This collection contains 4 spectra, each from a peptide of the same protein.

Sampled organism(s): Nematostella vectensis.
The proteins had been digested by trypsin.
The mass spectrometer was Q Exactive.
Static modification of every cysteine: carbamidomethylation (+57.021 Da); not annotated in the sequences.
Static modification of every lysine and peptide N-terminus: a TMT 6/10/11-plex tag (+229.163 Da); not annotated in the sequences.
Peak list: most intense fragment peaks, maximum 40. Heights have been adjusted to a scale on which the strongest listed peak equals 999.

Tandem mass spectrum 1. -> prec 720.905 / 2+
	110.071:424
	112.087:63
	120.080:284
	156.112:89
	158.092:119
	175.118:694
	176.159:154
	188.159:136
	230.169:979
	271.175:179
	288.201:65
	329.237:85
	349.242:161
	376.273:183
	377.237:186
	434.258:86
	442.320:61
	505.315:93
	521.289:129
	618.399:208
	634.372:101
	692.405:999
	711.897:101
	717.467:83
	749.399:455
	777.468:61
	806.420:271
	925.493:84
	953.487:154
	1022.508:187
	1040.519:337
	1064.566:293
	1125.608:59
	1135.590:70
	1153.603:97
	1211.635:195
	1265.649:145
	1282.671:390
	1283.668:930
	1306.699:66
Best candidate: FGSLDGFSILR
Estimated confidence: almost certain
Not ruled out: nothing close
Peaks accounted for:
112.087 → immonium R-NH3
120.080 → immonium F
158.092 → y1-NH3
175.118 → y1
230.169 → whole tag
271.175 → y2-NH3
288.201 → y2
349.242 → a1
377.237 → b1
434.258 → b2
521.289 → b3
634.372 → b4
692.405 → y6
711.897 → p-H2O(2+)
749.399 → b5
806.420 → b6
925.493 → a7
953.487 → b7
1022.508 → b8-H2O
1040.519 → b8
1064.566 → y10
1125.608 → a9
1135.590 → b9-H2O
1153.603 → b9

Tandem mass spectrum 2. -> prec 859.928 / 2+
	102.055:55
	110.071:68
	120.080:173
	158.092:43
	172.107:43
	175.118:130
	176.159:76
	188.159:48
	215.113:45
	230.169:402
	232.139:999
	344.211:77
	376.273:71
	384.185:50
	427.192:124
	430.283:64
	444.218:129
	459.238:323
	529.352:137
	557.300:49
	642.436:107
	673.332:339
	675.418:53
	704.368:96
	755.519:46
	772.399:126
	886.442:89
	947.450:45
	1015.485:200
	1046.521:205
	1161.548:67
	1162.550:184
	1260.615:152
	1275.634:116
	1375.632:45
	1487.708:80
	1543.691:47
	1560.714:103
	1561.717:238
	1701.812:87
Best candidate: NDVDVNEFLPDGR
Estimated confidence: almost certain
Not ruled out: nothing close
Peaks accounted for:
102.055 → immonium E
120.080 → immonium F
158.092 → y1-NH3
175.118 → y1
215.113 → y2-NH3
230.169 → whole tag
232.139 → y2
344.211 → b1
427.192 → y4-NH3
444.218 → y4
459.238 → b2
557.300 → y5
673.332 → b4
704.368 → y6
772.399 → b5
886.442 → b6
947.450 → y8
1015.485 → b7
1046.521 → y9
1161.548 → y10
1162.550 → b8
1260.615 → y11
1275.634 → b9
1375.632 → y12
1487.708 → b11

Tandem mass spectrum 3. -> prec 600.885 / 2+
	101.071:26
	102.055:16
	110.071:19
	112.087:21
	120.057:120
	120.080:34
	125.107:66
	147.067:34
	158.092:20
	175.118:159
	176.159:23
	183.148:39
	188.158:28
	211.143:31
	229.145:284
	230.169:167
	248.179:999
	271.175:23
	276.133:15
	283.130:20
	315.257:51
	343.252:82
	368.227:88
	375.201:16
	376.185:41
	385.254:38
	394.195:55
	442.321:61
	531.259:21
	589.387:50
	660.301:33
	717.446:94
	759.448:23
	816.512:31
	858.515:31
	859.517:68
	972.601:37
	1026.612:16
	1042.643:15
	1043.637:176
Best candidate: LVFQVPLR
Estimated confidence: almost certain
Not ruled out: nothing close
Peaks accounted for:
101.071 → immonium Q
112.087 → immonium R-NH3
120.080 → immonium F
158.092 → y1-NH3
175.118 → y1
230.169 → whole tag
271.175 → y2-NH3
315.257 → a1
343.252 → b1
368.227 → y3-NH3
375.201 → int. VFQ
385.254 → y3
442.321 → b2
589.387 → b3
717.446 → b4
759.448 → y6
816.512 → b5
858.515 → y7

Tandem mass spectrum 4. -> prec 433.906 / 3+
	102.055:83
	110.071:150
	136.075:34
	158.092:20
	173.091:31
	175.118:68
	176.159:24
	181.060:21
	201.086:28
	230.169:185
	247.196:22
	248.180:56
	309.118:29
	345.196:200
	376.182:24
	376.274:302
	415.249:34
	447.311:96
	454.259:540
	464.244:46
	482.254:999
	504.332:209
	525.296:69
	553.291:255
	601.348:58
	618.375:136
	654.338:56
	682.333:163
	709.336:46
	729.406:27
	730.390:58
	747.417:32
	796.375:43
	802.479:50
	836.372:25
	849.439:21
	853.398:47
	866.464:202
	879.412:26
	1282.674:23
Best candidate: DHAENGAK
Estimated confidence: almost certain
Not ruled out: nothing close
Peaks accounted for:
102.055 → immonium E
110.071 → immonium H
173.091 → int. AE-CO
201.086 → int. AE
230.169 → whole tag
345.196 → b1
376.274 → y1
447.311 → y2
454.259 → a2
464.244 → b2-H2O
482.254 → b2
504.332 → y3
525.296 → a3
553.291 → b3
601.348 → y4-NH3
618.375 → y4
654.338 → a4
682.333 → b4
729.406 → y5-H2O
730.390 → y5-NH3
747.417 → y5
796.375 → b5
836.372 → b6-NH3
853.398 → b6

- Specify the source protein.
  ubiquitinyl hydrolase 1 (NEMVEDRAFT_v1g172156, A7SMM5).